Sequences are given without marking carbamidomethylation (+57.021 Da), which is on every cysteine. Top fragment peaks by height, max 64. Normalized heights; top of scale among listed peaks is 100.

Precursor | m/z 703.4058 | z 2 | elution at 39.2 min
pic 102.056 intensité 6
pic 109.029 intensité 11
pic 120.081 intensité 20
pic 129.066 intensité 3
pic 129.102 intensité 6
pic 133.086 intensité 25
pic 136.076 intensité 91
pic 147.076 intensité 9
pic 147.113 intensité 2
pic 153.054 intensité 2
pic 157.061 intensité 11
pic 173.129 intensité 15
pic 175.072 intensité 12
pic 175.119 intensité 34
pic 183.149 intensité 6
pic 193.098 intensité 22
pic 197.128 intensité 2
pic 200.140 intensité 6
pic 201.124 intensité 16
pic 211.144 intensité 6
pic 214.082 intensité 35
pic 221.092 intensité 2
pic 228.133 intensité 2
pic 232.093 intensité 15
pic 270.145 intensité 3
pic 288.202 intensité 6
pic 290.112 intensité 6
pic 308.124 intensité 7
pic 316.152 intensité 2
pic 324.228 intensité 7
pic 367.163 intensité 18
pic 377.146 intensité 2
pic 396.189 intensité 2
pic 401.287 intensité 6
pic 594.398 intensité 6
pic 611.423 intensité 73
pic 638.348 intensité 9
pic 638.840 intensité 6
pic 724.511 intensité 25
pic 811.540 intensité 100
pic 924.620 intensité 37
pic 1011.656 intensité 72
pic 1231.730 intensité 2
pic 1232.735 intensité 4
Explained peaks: 175.119 (y1); 288.202 (y2); 401.287 (y3); 611.423 (y5); 724.511 (y6); 811.540 (y7); 924.620 (y8); 1011.656 (y9); 1231.730 (y11); 175.072 (b2); 232.093 (b3); 594.398 (y5-NH3); 157.061 (b2-H2O); 214.082 (b3-H2O); 377.146 (b4-H2O); 147.076 (a2); 173.129 (int SL-CO); 183.149 (int LP-CO); 193.098 (int GY-CO); 201.124 (int SL); 211.144 (int LP); 221.092 (int GY); 290.112 (int SGY-H2O); 308.124 (int SGY); 324.228 (int LPI); 136.076 (immonium Y)
ID: SSGYSLSLPILIR (99%)
Formula: C64H108N16O19; Precursor mass error: -0.4 ppm; Explained intensity: 83%; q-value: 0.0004; Protein's organism: Leishmania mexicana; Residues whose order the peaks leave open: P9-I10

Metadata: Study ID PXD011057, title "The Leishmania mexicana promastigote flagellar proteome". The biological source of the sample is Leishmania mexicana MHOM/GT/2001/U1103. Experimental condition: run type: fraction series; time: promastigote stage; material: deflagellated cell bodies; extract: detergent-soluble (1% octylglucoside supernatant); fraction: gel slice 3. Protease used: trypsin. Spectra were acquired on Q Exactive.